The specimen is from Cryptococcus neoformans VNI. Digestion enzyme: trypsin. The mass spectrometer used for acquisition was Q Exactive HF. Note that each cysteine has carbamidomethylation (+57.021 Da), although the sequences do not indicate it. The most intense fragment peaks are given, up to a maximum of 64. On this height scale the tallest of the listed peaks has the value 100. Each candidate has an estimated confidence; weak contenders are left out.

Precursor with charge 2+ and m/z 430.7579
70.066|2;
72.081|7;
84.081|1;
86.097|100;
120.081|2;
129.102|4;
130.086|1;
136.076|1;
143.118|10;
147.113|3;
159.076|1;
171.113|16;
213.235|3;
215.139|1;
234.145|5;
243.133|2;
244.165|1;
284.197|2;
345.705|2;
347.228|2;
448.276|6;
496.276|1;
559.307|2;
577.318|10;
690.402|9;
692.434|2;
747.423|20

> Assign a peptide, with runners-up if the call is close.
LGLETLSK
ID confidence: 0.99

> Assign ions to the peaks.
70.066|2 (unknown);
72.081|7 (unknown);
84.081|1 (imm(K-NH3));
86.097|100 (imm(L/I));
120.081|2 (unknown);
129.102|4 (y1-H2O);
130.086|1 (y1-NH3);
136.076|1 (unknown);
143.118|10 (a2);
147.113|3 (y1);
159.076|1 (unknown);
171.113|16 (b2);
213.235|3 (unknown);
215.139|1 (TL internal);
234.145|5 (y2);
243.133|2 (LE internal);
244.165|1 (unknown);
284.197|2 (b3);
345.705|2 (y6^2+);
347.228|2 (y3);
448.276|6 (y4);
496.276|1 (b5-H2O);
559.307|2 (y5-H2O);
577.318|10 (y5);
690.402|9 (y6);
692.434|2 (unknown);
747.423|20 (y7)

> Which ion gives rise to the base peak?
Ion imm(L/I) is the peak at m/z 86.097: the immonium ion of leucine or isoleucine.

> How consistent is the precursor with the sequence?
That is an error of -0.3 ppm, since the calculated m/z is 430.7580.

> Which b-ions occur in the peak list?
b2 and b3.